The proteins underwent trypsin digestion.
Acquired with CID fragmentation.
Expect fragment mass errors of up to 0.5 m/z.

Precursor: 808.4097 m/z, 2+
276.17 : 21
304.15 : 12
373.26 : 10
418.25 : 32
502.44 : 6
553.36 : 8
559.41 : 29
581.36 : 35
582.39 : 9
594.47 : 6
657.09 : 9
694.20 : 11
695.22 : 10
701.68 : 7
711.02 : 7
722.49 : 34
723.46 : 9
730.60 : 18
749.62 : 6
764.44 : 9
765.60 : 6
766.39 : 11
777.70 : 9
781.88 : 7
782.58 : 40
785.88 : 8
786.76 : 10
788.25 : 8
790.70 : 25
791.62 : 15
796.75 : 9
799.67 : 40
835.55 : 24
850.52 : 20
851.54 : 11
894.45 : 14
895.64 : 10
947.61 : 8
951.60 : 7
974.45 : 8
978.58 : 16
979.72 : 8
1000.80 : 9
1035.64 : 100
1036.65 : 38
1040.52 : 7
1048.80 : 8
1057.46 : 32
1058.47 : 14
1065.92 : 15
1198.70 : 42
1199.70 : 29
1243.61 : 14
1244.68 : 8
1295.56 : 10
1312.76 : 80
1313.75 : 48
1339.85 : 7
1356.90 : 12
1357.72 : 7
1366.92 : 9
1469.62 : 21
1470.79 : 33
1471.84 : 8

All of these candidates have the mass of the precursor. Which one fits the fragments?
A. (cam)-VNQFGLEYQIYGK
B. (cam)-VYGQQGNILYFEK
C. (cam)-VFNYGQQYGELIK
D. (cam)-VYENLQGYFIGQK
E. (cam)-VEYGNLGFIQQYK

The answer is (cam)-VFNYGQQYGELIK, option C. Ion matches (b and y): 2 for A, 3 for B, 20 for C, 2 for D and 3 for E.

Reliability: 0.85
Annotation: [(276.17, "a2"), (304.15, "b2"), (373.26, "y3"), (418.25, "b3"), (502.44, "y4"), (553.36, "a4"), (559.41, "y5"), (581.36, "b4"), (582.39, "b4 M+1"), (657.09, "y11(2+)"), (722.49, "y6"), (723.46, "y6 M+1"), (730.60, "y12(2+)"), (766.39, "b6"), (799.67, "prec-H2O(2+)"), (850.52, "y7"), (851.54, "y7 M+1"), (894.45, "b7"), (895.64, "b7 M+1"), (978.58, "y8"), (979.72, "y8 M+1"), (1035.64, "y9"), (1036.65, "y9 M+1"), (1040.52, "b8-NH3"), (1057.46, "b8"), (1058.47, "b8 M+1"), (1198.70, "y10"), (1199.70, "y10 M+1"), (1243.61, "b10"), (1244.68, "b10 M+1"), (1312.76, "y11"), (1313.75, "y11 M+1"), (1469.62, "b12")]